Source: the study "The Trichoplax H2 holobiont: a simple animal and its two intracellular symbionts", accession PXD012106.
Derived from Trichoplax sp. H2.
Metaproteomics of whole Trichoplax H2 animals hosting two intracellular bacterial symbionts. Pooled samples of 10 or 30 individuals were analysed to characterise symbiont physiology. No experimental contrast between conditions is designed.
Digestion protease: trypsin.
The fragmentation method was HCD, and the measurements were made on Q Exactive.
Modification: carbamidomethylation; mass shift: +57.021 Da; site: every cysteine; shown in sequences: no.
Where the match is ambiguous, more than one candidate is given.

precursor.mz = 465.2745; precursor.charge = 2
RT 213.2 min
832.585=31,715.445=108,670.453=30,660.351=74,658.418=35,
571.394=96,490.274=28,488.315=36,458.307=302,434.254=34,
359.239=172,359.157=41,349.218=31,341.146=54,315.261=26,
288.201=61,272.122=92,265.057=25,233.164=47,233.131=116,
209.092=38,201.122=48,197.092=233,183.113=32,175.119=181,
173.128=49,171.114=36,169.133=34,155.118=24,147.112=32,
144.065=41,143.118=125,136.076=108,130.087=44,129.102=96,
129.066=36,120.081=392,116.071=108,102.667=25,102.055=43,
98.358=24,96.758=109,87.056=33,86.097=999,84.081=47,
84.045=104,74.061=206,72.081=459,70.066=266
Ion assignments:
  175.119 y1 +R
  288.201 y2 +L
  359.239 y3 +A
  458.307 y4 +V
  571.394 y5 +L
  658.418 y6 +S
  715.445 y7 +G
  144.065 b1 +(ac)-T
  272.122 b3 +AG
  359.157 b4 +S
  349.218 y7-H2O++
  197.092 b2-H2O
  341.146 b4-H2O
  116.071 a1
  129.066 int(AG)
  143.118 int(VA-CO)
  171.114 int(VA)
  173.128 int(SL-CO)
  183.113 int(SL-H2O)
  201.122 int(SL)
  72.081 Imm-V
  74.061 Imm-T
  86.097 Imm-L/I
Putative peptide: (ac)-TAGSLVALR
Confidence in the match: near certain
Other contenders: none close
PTMs: acetylation on the N-terminus
Chemical formula: C40H72N12O13
Calculated monoisotopic mass: 928.5342 Da
From protein: Metallo-beta-lactamase domain-containing protein (TRIADDRAFT_31980, B3SA45)
Residues: 2-10
Order taken from the database: none